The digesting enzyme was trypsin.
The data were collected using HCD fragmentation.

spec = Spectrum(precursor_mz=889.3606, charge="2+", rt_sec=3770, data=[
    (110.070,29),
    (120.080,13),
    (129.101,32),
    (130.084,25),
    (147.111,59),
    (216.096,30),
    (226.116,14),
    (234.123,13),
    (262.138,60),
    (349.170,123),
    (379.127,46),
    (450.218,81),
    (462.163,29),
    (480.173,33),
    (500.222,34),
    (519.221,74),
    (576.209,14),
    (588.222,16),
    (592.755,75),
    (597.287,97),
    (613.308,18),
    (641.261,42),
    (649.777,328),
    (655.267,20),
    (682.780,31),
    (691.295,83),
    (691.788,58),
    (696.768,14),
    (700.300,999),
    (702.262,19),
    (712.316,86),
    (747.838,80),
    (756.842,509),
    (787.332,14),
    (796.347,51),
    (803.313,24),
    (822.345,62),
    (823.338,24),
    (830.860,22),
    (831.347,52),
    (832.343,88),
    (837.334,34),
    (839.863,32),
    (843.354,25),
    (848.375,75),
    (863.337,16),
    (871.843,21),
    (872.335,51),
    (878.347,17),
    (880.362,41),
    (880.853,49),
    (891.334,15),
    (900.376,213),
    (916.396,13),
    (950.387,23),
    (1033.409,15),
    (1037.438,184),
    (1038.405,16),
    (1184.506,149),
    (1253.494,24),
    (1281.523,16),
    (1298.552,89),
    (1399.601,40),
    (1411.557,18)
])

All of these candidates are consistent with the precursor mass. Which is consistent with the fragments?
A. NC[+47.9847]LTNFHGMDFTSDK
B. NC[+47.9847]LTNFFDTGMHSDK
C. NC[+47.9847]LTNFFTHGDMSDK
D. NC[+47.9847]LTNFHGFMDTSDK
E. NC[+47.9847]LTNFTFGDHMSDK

A, namely NC[+47.9847]LTNFHGMDFTSDK. Tally of matched b and y ions: 21 for A, 15 for B, 15 for C, 19 for D and 15 for E.

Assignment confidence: 0.90
Interpreted peaks:
mz,ion
147.111,y1
262.138,y2
349.170,y3
450.218,y4
597.287,y5
712.316,y6
843.354,y7
900.376,y8
1037.438,y9
519.221,y9²⁺
1184.506,y10
592.755,y10²⁺
1298.552,y11
649.777,y11²⁺
1399.601,y12
700.300,y12²⁺
756.842,y13²⁺
832.343,y14²⁺
379.127,b3
480.173,b4
878.347,b7
129.101,y1-H2O
130.084,y1-NH3
1281.523,y11-NH3
641.261,y11-NH3²⁺
691.295,y12-H2O²⁺
691.788,y12-NH3²⁺
747.838,y13-H2O²⁺
823.338,y14-H2O²⁺
462.163,b4-H2O
576.209,b5-H2O
1411.557,b12-H2O
880.362,p-H2O²⁺
880.853,p-NH3²⁺
216.096,int TN
500.222,int TNFH
110.070,imm. H
120.080,imm. F